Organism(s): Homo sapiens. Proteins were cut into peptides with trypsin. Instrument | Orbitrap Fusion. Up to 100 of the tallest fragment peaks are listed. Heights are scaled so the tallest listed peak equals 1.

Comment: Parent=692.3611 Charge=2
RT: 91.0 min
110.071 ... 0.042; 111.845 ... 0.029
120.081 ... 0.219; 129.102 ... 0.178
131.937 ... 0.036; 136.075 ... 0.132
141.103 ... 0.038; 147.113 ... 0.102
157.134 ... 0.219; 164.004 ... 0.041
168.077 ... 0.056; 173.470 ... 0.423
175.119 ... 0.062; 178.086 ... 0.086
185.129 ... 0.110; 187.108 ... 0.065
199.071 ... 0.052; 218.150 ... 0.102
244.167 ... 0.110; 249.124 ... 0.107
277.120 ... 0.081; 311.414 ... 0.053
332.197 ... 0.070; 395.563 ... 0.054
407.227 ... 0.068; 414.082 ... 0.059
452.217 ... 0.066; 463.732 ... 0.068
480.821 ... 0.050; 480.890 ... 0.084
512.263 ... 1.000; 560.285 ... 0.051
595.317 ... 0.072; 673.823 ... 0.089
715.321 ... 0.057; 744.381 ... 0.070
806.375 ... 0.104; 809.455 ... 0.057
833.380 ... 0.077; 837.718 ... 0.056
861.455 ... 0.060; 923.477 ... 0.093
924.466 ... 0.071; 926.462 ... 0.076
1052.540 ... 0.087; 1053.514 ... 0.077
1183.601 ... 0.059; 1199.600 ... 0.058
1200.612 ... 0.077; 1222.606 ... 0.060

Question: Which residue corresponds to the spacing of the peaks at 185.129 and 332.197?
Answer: Gap: 147.068 | Match: phenylalanine (F) | Residue mass: 147.068

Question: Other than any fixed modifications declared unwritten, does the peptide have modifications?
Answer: None to report.

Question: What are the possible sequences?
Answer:
  AIFENTLSTYPK (confidence 99%)

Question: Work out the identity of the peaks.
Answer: imm F (120.081), y1-H2O (129.102), imm Y (136.075), y1 (147.113), a2 (157.134), b2 (185.129), y2 (244.167), b3 (332.197), y3 (407.227), y5 (595.317), y7 (809.455), y8 (923.477), y9 (1052.540), y10 (1199.600), y10 M+1 (1200.612)

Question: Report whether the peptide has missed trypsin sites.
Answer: The peptide contains none.

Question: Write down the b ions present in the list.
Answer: b2 and b3.